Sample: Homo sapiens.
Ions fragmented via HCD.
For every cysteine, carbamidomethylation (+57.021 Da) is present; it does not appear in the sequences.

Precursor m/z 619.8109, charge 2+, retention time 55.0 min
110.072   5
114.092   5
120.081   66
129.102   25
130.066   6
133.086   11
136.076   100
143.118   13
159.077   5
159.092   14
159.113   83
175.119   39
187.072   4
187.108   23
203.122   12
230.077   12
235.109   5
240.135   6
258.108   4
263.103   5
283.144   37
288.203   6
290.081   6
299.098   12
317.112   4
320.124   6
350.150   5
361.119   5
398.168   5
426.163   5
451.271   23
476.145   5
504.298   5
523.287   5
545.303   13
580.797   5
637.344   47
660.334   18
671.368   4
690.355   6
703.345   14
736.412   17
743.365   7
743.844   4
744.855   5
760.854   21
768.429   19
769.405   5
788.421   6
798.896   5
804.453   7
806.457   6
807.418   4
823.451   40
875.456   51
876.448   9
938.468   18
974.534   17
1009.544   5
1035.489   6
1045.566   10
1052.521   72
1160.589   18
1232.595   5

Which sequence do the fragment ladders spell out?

Precursor m/z 619.8109 at 2+ works out to 1237.607 Da neutral mass.

Start at 19.018 (water plus a proton) and follow the y series from the C-terminus:
y1 175.119: +156.101 = R
y2 288.203: +113.084 = L/I
y3 451.271: +163.068 = Y
y4 637.344: +186.073 = W
y5 736.412: +99.068 = V
y6 823.451: +87.039 = S
y7 938.468: +115.017 = D
y8 1052.521: +114.053 = N
Subtract the last y ion from the whole peptide (MH+): 186.09 = a mass that would fit W, or S + V

That gives <gap 186.09>NDSVWYLR; these steps do not settle the rest. L = Leu or Ile.

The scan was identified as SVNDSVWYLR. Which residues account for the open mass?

186.09: SV, 186.100 by calculation
Peptide mass: 1237.609 Da (calculated).

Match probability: 0.99
What each peak is: imm(Y) = 136.076, imm(W) = 159.092, a2 = 159.113, y1 = 175.119, b2 = 187.108, int(ND) = 230.077, b3-H2O = 283.144, y2 = 288.203, int(NDS-H2O) = 299.098, int(NDS) = 317.112, int(WY) = 350.150, b4-H2O = 398.168, y3 = 451.271, y4 = 637.344, y5 = 736.412, y6 = 823.451, y7 = 938.468, y8-NH3 = 1035.489, y8 = 1052.521